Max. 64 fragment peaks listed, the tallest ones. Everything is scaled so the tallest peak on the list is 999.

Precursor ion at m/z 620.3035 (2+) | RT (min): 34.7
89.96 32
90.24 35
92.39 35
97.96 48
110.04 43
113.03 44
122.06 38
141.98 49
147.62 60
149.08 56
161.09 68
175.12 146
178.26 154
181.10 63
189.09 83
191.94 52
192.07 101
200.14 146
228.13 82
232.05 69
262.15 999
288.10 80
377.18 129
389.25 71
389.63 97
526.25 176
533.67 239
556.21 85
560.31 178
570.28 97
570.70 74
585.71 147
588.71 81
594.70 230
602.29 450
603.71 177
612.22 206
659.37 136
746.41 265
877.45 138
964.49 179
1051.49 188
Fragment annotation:
| m/z | ion |
|---|---|
| 389.25 | y3 +NKK |
| 560.31 | y5 +GN |
| 659.37 | y6 +V |
| 746.41 | y7 +S |
| 877.45 | y8 +M |
| 964.49 | y9 +S |
| 1051.49 | y10 +S |
| 526.25 | y10²⁺ |
| 189.09 | b2 +TS |
| 161.09 | a2 |
ID: TSSSMSVGNNKK [0.99]
Modified residues: none
Calculated monoisotopic mass: 1238.5925 Da
Precursor mass error: -0.0 ppm
Bonds covered: 7 of 11
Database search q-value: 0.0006
Neutral mass: 1238.592 Da
Residues the ladder does not order: T1-S2, G8-N9, N10-K12

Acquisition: Yeast (Saccharomyces cerevisiae) strains expressing HA-tagged Tom40 or a Tom40-18 variant were compared with a pdr5-deletion strain carrying the empty p426-ADH vector, four replicates each. The design likely probes proteins associated with the mitochondrial outer membrane translocase Tom40. The sample: organism: Saccharomyces cerevisiae. Digested with trypsin. MS2 fragmentation method: HCD.